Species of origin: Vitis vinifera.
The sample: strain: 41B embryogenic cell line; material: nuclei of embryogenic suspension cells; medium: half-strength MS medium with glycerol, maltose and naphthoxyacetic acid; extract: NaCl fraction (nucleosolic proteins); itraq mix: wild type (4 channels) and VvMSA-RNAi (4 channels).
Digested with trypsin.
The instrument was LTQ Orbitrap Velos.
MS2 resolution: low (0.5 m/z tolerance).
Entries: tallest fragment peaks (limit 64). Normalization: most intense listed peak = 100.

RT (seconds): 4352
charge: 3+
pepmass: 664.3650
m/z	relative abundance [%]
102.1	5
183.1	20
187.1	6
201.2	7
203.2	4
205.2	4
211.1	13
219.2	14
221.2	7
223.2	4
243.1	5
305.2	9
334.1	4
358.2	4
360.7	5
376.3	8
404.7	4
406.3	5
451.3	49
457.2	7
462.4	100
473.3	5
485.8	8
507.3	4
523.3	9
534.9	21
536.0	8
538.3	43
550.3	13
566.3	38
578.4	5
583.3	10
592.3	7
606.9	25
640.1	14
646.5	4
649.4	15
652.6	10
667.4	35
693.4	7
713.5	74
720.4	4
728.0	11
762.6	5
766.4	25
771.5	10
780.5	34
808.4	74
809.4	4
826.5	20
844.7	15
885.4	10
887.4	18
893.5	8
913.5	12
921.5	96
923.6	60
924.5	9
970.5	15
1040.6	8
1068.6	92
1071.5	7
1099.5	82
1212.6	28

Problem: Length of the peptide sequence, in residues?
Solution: 12 residues in total.

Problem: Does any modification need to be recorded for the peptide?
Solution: Yes. What should be reported: an iTRAQ 8-plex tag on the N-terminus and an iTRAQ 8-plex tag on K12.

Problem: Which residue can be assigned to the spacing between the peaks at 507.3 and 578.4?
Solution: Observed difference: 71.1. Matching residue: alanine (A). Residue mass: 71.0.

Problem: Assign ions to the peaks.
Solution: 406.3 = b_1, 451.3 = y_1, 462.4 = y_5++, 507.3 = b_2, 534.9 = b_7++, 566.3 = y_2, 578.4 = b_3, 583.3 = b_8++, 592.3 = y_7++, 640.1 = b_9++, 693.4 = b_4, 713.5 = y_3, 808.4 = b_5, 809.4 = b_5 iso1, 826.5 = y_4, 921.5 = b_6, 923.6 = y_5, 924.5 = y_5 iso1, 1068.6 = b_7

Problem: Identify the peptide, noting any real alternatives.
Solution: [iTRAQ8plex]-TTADDLFPLFDK[iTRAQ8plex], near certain

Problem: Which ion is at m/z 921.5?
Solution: The peak at m/z 921.5 is assigned to b_6, which represents the first 6 residues (TTADDL), charge 1+.

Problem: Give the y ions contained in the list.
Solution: y1, y2, y3, y4, y5 and y7.